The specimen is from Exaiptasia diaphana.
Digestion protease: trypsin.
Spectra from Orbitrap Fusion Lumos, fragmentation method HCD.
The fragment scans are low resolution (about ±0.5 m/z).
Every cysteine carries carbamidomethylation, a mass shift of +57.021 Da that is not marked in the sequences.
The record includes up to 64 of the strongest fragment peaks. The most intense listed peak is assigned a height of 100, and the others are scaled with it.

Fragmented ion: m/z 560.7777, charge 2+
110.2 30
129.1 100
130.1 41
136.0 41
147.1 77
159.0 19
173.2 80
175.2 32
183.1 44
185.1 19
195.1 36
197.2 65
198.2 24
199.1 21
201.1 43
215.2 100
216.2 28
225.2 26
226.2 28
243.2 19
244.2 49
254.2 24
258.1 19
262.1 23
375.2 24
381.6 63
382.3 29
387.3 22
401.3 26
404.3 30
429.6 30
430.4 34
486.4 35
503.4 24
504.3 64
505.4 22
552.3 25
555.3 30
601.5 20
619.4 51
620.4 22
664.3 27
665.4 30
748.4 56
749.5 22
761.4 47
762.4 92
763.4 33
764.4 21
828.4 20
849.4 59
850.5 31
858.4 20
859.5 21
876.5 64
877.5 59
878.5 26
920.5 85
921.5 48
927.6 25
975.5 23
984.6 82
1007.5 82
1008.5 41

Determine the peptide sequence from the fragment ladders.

Neutral precursor mass: 1119.541 Da, from m/z 560.7777 at charge 2+.

Beginning at water plus a proton (19.018), read the y ions from the C-terminus:
y1 175.2: +156.2 = R
y2 262.1: +86.9 = S
y3 375.2: +113.1 = L/I
y4 504.3: +129.1 = E
y5 619.4: +115.1 = D
y6 748.4: +129.0 = E
y7 849.4: +101.0 = T
y8 920.5: +71.1 = A
y9 1007.5: +87.0 = S
Beyond the last y ion, up to the whole peptide (MH+): 113.0 = L/I

Reading from the N-terminal end, the b series starts at a proton (1.007):
b2 201.1: +200.1 = a gap, perhaps A + E, or L/I + S, or T + V
b? 859.5: +658.4 = an unread stretch
What is left from the last b ion to MH+ less water: 243.0 = a gap, perhaps D + K/Q, or E + N, or G + W, or R + S

Matched peptide: LSATEDELSR. Calculated mass: 1119.541 Da. Caveat: nothing in these steps tells L from I.

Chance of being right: 99%
Peak labels: 173.2: a2, 175.2: y1, 183.1: b2-H2O, 201.1: b2, 244.2: a3, 254.2: b3-H2O, 262.1: y2, 375.2: y3, 504.3: y4, 505.4: y4 M+1, 619.4: y5, 620.4: y5 M+1, 748.4: y6, 749.5: y6 M+1, 849.4: y7, 850.5: y7 M+1, 859.5: b8, 920.5: y8, 921.5: y8 M+1, 1007.5: y9, 1008.5: y9 M+1